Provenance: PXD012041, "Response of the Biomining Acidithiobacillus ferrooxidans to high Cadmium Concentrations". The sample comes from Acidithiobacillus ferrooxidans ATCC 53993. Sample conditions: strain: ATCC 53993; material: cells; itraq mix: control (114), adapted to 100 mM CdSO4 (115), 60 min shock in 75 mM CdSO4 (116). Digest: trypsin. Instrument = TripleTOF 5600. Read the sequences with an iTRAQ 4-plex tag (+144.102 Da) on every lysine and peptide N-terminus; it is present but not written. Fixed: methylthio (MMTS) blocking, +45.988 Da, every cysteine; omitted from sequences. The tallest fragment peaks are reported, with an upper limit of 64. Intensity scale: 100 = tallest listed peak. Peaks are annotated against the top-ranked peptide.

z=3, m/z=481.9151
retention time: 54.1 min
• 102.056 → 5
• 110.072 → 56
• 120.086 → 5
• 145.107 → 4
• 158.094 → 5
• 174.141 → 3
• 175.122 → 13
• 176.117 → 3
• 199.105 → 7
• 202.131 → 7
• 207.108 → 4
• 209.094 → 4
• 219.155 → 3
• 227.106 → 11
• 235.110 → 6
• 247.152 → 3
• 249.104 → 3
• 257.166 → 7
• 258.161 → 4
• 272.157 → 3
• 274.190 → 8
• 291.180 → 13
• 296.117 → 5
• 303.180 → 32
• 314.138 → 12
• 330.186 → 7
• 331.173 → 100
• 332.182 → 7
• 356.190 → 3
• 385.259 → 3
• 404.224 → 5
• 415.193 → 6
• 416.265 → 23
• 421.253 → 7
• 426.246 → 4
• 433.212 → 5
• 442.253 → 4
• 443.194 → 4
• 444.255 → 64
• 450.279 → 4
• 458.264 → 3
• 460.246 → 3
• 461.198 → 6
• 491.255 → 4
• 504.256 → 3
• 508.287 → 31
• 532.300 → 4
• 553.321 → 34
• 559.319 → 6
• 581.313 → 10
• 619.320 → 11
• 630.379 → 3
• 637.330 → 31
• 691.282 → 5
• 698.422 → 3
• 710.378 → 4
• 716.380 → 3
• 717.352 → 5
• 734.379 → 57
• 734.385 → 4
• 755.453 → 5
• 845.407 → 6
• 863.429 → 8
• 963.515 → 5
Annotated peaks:
ion	m/z
imm. E	102.06
imm. H	110.07
y1-17	158.09
y1	175.12
b1	202.13
y2-17	257.17
y2	274.19
a2	303.18
b2	331.17
y3-17	404.22
a3	416.27
y3	421.25
b3-18	426.25
b3	444.26
y4-17	491.26
y4	508.29
a4	553.32
b4	581.31
y5-18	619.32
y5	637.33
y6-18	716.38
y6-17	717.35
y6	734.39
y7-18	845.41
y7	863.43
Proposed peptide: GEIHEPESFVR, near certain, 99%
PTMs: only the fixed ones; Molecular formula: C61[13C]3H98N17[15N]O20; Calculated mass: 1442.7276 Da; Mass error: -2.8 ppm; Precursor neutral mass: 1442.723 Da; Stretches of unproven order: none